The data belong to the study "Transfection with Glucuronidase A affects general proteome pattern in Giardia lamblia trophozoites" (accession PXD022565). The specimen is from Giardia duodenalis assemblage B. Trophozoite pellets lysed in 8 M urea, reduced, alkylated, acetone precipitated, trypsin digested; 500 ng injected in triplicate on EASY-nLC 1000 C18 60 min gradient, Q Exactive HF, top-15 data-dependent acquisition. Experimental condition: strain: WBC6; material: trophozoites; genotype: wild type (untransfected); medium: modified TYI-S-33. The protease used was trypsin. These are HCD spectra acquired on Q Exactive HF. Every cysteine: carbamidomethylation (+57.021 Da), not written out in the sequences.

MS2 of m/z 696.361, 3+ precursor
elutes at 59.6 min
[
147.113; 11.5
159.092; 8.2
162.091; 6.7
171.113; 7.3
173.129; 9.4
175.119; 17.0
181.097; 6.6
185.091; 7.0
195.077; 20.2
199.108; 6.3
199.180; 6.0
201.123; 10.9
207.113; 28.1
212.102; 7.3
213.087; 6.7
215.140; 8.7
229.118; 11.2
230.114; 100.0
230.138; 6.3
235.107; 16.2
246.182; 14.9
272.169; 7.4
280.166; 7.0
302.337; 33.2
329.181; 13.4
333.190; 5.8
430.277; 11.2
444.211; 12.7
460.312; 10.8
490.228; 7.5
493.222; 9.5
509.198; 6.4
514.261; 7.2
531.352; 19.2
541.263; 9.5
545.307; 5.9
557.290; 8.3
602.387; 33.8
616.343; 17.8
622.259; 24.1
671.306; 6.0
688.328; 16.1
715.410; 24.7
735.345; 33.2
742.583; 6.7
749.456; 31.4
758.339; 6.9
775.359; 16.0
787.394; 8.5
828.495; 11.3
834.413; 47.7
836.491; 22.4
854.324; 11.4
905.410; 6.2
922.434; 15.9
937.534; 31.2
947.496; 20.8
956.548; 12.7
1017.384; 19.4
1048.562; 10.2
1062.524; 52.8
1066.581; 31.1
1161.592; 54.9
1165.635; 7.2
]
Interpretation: FSPTVENFVETSFAATIVK - 99%
Modifications: none; Molecular formula: C97H147N21O30; Calculated monoisotopic mass: 2086.0623 Da; Intensity explained: 33%; Source protein: Aminoacyl-histidine dipeptidase (QR46_3113, A0A132NS03); Protein positions: 350-368; Order not fixed by the main ion series: F1-S2, P3-N7, T16-I17
Ions assigned: 147.113 is y(1) | 246.182 is y(2) | 460.312 is y(4) | 531.352 is y(5) | 602.387 is y(6) | 749.456 is y(7) | 836.491 is y(8) | 937.534 is y(9) | 1066.581 is y(10) | 1165.635 is y(11) | 235.107 is b(2) | 775.359 is b(7) | 922.434 is b(8) | 1048.562 is y(10)-H2O | 514.261 is b(5)-H2O | 758.339 is b(7)-NH3 | 905.410 is b(8)-NH3 | 207.113 is a(2) | 490.228 is int VENF | 541.263 is int PTVEN | 688.328 is int PTVENF
Probably mixed in: TQVDIVLECTGR/2 at m/z 695.85, with 175.119 is y(1) | 230.114 is b(2) | 329.181 is b(3) | 333.190 is y(3) | 444.211 is b(4) | 493.222 is y(4) | 557.290 is b(5) | 622.259 is y(5) | 735.345 is y(6) | 834.413 is y(7) | 947.496 is y(8) | 1062.524 is y(9) | 1161.592 is y(10)